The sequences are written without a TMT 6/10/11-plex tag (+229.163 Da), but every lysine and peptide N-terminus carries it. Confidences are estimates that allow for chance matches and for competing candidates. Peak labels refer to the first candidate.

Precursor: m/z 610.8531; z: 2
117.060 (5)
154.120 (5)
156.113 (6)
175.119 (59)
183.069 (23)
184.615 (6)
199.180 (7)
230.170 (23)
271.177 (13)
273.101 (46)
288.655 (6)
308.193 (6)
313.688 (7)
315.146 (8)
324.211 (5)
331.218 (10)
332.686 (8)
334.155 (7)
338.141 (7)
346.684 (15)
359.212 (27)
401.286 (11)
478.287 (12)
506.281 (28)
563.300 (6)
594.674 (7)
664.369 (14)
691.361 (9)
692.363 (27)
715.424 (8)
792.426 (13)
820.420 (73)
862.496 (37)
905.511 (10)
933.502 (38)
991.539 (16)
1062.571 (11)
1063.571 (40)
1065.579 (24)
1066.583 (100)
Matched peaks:
175.119 → y1+
401.286 → y3+
715.424 → y5+
862.496 → y6+
359.212 → b1+
506.281 → b2+
692.363 → b3+
820.420 → b4+
933.502 → b5+
271.177 → y2-NH3+
331.218 → a1+
478.287 → a2+
664.369 → a3+
792.426 → a4+
905.511 → a5+
315.146 → int. WQ
334.155 → int. FW
230.170 → tag ion
Putative IDs: {"EFWQLLR": "99%"}
Formula: C56[13C]4H90N13[15N]O13
Matched intensity: 53%
Bond coverage: 6 of 6
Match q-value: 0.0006
Source protein: Transcobalamin-2 (TCN2, A0A8C0TJF2)
Position in protein: 398-404
Measured neutral mass: 1219.692 Da

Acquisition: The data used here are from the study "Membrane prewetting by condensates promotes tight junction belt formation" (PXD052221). In terms of species, the sample is from Canis lupus familiaris. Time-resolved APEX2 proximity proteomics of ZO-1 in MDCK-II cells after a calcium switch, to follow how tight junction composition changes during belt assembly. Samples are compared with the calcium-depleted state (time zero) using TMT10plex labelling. Sample conditions: strain: MDCK-II. Protease for the digest: trypsin. The instrument used was Orbitrap Fusion Lumos.